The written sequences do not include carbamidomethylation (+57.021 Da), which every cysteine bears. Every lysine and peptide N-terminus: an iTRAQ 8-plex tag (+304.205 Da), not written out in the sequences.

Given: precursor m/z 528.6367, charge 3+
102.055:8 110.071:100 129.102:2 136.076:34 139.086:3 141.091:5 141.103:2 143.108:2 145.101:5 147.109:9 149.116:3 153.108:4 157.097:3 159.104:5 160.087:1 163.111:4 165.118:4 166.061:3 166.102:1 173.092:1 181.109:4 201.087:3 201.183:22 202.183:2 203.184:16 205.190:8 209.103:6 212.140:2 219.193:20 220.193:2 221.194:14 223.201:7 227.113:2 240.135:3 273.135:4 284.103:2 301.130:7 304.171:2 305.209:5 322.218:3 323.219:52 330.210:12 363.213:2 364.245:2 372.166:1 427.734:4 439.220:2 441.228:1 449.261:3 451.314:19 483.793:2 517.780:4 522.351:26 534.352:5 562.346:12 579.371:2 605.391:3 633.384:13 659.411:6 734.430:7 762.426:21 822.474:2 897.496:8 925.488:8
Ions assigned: y(1) 451.314; y(2) 522.351; y(3) 659.411; y(3)++ 330.210; y(4) 822.474; b(2) 449.261; b(3) 562.346; b(4) 633.384; b(5) 762.426; b(6) 925.488; a(3) 534.352; a(4) 605.391; a(5) 734.430; a(6) 897.496; int. AE-CO 173.092; int. HA-CO 181.109; int. AE 201.087; int. HA 209.103; int. YH-CO 273.135; int. YH 301.130; int. YHA 372.166; imm(E) 102.055; imm(H) 110.071; imm(Y) 136.076; whole tag 305.209
First choice: GSLAEYHAK
Certainty: almost certain, 99%
Elemental formula: C57[13C]14H114N18[15N]2O20
Monoisotopic mass: 1582.8929 Da
Explained intensity: 58%
Order not fixed by the main ion series: G1-S2

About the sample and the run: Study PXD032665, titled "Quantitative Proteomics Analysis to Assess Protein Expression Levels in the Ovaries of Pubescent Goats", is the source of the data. Sample organism: Capra hircus. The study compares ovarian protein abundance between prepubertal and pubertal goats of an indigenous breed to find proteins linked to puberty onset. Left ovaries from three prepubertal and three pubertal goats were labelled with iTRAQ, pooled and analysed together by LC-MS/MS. Sample conditions: strain: Anhui white goat; material: ovary; itraq mix: prepubertal and pubertal ovaries. For digestion, trypsin was used. Measured on Q Exactive HF.